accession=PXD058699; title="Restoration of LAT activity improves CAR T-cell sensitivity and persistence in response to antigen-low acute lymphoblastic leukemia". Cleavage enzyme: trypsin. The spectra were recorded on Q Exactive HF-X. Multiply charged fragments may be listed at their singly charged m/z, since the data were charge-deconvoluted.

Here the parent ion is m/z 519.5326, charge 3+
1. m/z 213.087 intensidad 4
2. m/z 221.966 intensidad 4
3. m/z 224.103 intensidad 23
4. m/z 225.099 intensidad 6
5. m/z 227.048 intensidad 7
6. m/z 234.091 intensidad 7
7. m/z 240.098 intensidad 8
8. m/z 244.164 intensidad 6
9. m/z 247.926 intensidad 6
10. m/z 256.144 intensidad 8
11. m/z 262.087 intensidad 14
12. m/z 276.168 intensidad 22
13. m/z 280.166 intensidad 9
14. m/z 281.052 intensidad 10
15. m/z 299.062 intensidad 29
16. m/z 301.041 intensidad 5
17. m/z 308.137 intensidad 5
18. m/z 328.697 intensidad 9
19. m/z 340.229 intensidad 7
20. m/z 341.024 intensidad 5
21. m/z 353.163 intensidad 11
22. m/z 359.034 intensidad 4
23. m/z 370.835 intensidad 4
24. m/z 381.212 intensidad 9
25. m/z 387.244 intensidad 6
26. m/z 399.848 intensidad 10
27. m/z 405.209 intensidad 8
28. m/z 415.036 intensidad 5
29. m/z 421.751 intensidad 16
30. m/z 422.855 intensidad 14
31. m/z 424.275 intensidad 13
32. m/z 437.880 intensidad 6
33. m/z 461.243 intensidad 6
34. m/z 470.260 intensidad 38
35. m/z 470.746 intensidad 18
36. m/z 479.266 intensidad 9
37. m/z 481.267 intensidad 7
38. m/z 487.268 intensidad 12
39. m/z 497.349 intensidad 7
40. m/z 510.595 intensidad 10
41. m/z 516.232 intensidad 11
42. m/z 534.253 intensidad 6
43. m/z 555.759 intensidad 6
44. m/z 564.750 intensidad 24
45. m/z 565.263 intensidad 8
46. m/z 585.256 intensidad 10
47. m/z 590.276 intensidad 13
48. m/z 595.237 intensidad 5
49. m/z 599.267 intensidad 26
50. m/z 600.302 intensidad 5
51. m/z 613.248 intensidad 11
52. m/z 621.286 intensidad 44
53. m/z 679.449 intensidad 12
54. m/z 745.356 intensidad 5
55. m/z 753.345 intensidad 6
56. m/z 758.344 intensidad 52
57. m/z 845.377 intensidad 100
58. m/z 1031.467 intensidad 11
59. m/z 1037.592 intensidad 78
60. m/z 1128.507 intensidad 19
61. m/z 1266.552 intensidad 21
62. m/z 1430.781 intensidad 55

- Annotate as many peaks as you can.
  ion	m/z
y2	276.168
y3	405.209
y4	534.253
y5	621.286
y6	758.344
y7	845.377
y8	1031.467
y8^2	516.232
y9	1128.507
b2	262.087
y9-18^2	555.759
y10-98^2	599.267
a2	234.091

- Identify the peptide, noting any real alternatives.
  TC[+57.0215]S[+79.9663]PWSHSEETR [99%]

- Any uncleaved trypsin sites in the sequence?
  It has none.